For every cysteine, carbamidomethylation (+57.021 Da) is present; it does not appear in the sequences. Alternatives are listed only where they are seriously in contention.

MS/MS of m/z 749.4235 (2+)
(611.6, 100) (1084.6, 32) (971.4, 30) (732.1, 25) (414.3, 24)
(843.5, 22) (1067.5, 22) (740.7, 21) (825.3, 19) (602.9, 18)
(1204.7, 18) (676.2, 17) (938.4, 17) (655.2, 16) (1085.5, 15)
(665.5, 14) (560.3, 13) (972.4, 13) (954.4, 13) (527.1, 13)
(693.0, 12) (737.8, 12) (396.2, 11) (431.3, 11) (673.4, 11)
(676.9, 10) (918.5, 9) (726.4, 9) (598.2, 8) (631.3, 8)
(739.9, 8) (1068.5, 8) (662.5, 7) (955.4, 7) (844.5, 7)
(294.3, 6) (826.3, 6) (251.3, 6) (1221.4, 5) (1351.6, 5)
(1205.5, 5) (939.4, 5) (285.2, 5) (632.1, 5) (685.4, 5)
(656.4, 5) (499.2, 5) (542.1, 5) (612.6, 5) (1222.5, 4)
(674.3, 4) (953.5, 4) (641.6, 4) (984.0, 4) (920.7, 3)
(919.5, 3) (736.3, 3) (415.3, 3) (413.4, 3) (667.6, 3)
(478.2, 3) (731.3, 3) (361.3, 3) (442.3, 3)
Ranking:
- LYHLQVALEHFK: near certain, 99%
Modifications: none
Calculated monoisotopic mass: 1496.8140 Da
Precursor mass error: +12.3 ppm
Backbone bonds with an ion: 10 of 11
Order not fixed by the main ion series: V6-A7
Identified fragments:
ion	m/z
y2+	294.3
b3-H2O+	396.2
b3+	414.3
b3+ isotope	415.3
y3+	431.3
a4+	499.2
b4+	527.1
y4-H2O+	542.1
y4+	560.3
y10++	611.6
b5+	655.2
y5+	673.4
y5+ isotope	674.3
y11++	693.0
y6-H2O+ or a6+	726.4
b6-H2O+	736.3
precursor-H2O++	740.7
b7+	825.3
y7+	843.5
y7+ isotope	844.5
b8-H2O+	920.7
b8+	938.4
b8+ isotope	939.4
y8-H2O+	953.5
y8-NH3+	954.4
y8-NH3+ isotope	955.4
y8+	971.4
y8+ isotope	972.4
b9+	1067.5
b9+ isotope	1068.5
y9+	1084.6
y9+ isotope	1085.5
b10+	1204.7
b10+ isotope	1205.5
b11+	1351.6

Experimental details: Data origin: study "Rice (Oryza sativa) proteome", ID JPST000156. Biological source: Oryza sativa. Recorded for this sample: material: undifferentiated cultured cells; extract: tryptic digest; fraction: IEF fraction 5. The peptides come from proteins digested with trypsin. Mass spectrometer: LTQ Orbitrap. Fragment masses are of low resolution, good to about 0.5 m/z.